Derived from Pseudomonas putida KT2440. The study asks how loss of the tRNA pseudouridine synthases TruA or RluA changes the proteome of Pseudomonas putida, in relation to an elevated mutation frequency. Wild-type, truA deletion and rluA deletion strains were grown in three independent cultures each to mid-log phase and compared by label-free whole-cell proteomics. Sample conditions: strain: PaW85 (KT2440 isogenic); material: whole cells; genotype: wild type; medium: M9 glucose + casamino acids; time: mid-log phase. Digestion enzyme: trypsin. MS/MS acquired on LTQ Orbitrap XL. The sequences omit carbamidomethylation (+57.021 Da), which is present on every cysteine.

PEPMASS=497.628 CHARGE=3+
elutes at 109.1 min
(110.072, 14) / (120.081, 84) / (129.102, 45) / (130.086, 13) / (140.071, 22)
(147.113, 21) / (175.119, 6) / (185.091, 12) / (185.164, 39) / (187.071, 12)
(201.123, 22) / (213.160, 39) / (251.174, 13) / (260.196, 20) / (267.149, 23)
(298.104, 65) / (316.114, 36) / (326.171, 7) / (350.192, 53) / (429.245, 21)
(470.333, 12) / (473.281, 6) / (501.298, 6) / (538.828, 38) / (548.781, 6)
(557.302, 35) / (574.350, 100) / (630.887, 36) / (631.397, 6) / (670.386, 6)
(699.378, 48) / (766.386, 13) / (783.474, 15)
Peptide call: ETLAALREHPLLK - confident
Modifications: none
Elemental formula: C67H115N19O19
Calculated monoisotopic mass: 1489.8617 Da
Explained intensity: 34%
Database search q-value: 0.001
Protein's organism: Pseudomonas putida
Neutral mass: 1489.862 Da
Marked peaks:
110.072  immonium H
129.102  y1-H2O
130.086  y1-NH3
147.113  y1
260.196  y2
326.171  b3-H2O
470.333  y4
538.828  y9++
574.350  y10++
630.887  y11++
Probable second peptide in the scan: VILLGAPGAGK, charge 2, m/z 498.32; its peaks: b2 213.160, y5 429.245, y7 557.302, y8 670.386, y9 783.474